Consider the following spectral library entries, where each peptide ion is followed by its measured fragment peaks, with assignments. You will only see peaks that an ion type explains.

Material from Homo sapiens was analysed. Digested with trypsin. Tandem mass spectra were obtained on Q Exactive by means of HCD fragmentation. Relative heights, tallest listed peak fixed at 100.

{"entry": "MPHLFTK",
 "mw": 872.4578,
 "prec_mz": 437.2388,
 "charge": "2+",
 "peak_mz": [70.066, 74.061, 84.082, 86.097, 101.108, 104.054, 110.072, 120.081, 129.103, 130.087, 147.113, 230.151, 248.161, 323.189, 348.147, 366.161, 371.718, 395.230, 398.219, 479.243, 508.312, 645.370],
 "height": [82, 13, 55, 100, 3, 56, 64, 43, 57, 32, 32, 4, 13, 12, 4, 3, 4, 9, 3, 2, 9, 4],
 "ann": ["imm(P)", "imm(T)", "imm(K-NH3)", "imm(L/I)", "imm(K)", "imm(M)", "imm(H)", "imm(F)", "y1-H2O", "y1-NH3", "y1", "y2-H2O", "y2", "y5^2", "b3-H2O", "b3", "y6^2", "y3", "int HLF", "b4", "y4", "y5"]}
Est. probability: 0.99

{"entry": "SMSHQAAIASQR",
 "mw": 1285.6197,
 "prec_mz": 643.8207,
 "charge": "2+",
 "peak_mz": [101.072, 110.072, 112.088, 115.087, 143.082, 158.092, 172.107, 175.119, 191.085, 197.104, 200.104, 207.089, 216.099, 219.080, 225.098, 256.167, 266.125, 271.141, 286.151, 353.158, 373.184, 390.210, 415.177, 425.160, 443.172, 444.223, 461.247, 491.264, 571.229, 574.331, 713.310, 716.405, 826.454, 827.443, 844.465, 981.518],
 "height": [21, 100, 11, 13, 28, 6, 6, 31, 21, 19, 4, 7, 6, 13, 32, 6, 12, 19, 8, 5, 7, 8, 15, 11, 13, 5, 25, 7, 13, 14, 5, 82, 8, 22, 72, 12],
 "ann": ["imm(Q)", "imm(H)", "imm(R-NH3)", "int AA-CO", "int AA", "y1-NH3", "int QA-CO", "y1", "a2", "int SH-CO", "int QA", "int SH-H2O", "int SQ", "b2", "int SH", "int AAI", "int HQ", "int QAA", "y2-NH3", "int SHQ", "y3-NH3", "y3", "a4", "b4-H2O", "b4", "y4-NH3", "y4", "y9^2", "b5", "y5", "b7", "y7", "y8-H2O", "y8-NH3", "y8", "y9"]}
Est. probability: 0.99

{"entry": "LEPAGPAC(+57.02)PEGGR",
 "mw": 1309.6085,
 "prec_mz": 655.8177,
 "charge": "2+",
 "peak_mz": [102.055, 112.088, 133.044, 157.109, 158.093, 175.119, 215.140, 243.136, 289.161, 486.227, 515.262, 534.748, 675.286, 843.375, 900.398, 971.425, 1068.483],
 "height": [16, 36, 11, 18, 16, 100, 15, 8, 9, 8, 35, 9, 13, 16, 32, 15, 10],
 "ann": ["imm(E)", "imm(R-NH3)", "imm(C(cam))", "y1-H2O", "y1-NH3", "y1", "a2", "b2", "y3", "y10^2", "y5", "y11^2", "y6", "y8", "y9", "y10", "y11"]}
Est. probability: 0.99